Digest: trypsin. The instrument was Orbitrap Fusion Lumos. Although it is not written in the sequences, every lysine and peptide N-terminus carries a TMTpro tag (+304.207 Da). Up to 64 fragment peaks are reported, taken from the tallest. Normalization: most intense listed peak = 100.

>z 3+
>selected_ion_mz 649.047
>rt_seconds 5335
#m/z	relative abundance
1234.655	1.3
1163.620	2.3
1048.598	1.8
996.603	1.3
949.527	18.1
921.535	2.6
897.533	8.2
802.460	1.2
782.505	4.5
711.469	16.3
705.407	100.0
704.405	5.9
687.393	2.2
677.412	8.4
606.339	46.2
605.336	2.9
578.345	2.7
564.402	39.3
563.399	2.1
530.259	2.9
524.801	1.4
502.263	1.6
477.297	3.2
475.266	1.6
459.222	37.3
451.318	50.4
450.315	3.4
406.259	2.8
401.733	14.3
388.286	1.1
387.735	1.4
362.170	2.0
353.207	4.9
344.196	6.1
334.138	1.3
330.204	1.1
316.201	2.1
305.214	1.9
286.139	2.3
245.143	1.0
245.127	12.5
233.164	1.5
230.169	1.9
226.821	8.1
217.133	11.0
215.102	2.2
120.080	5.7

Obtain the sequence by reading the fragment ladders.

The 3+ precursor ion, m/z 649.047, has neutral mass 1944.119 Da.

The y-ion series, read from the C-terminus, with a start of 19.018 (water plus a proton):
y1 451.318: +432.300 = K(+304.21)
y2 564.402: +113.084 = L/I
y3 711.469: +147.067 = F
y4 782.505: +71.036 = A
y5 897.533: +115.028 = D
y6 996.603: +99.070 = V
Last y ion to whole peptide (MH+): 948.52 = a stretch that the mass alone does not identify

We read the b series from the N-terminus, starting from a proton (1.007):
b1 406.259: +405.252 = T with the terminal +304.21
b2 477.297: +71.038 = A
b3 606.339: +129.042 = E
b4 705.407: +99.068 = V
b5 802.460: +97.053 = P
b6 949.527: +147.067 = F
b7 1048.598: +99.071 = V
b8 1163.620: +115.022 = D
b9 1234.655: +71.035 = A
(MH+ - H2O) less the final b ion: 692.46 = a stretch that the mass alone does not identify

matched_peptide = TAEVPFVDAFIK; calculated_mass = 1944.122 Da. The mass differences alone cannot distinguish L from I.

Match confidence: almost certain, 99%
Explained peaks: 705.407 (b4) | 451.318 (y1) | 606.339 (b3) | 564.402 (y2) | 459.222 (internal-PFVD) | 949.527 (b6) | 711.469 (y3) | 245.127 (internal-PF) | 217.133 (internal-PF-CO) | 677.412 (a4) | 897.533 (y5) | 344.196 (internal-VPF) | 120.080 (imm F) | 782.505 (y4) | 477.297 (b2) | 530.259 (internal-PFVDA) | 406.259 (b1) | 578.345 (a3) | 921.535 (a6) | 1163.620 (b8) | 286.139 (internal-VDA) | 215.102 (internal-VD) | 687.393 (b4-H2O) | 362.170 (internal-FVD) | 305.214 (whole tag) | 1048.598 (b7) | 1234.655 (b9) | 334.138 (internal-DAF) | 996.603 (y6) | 802.460 (b5)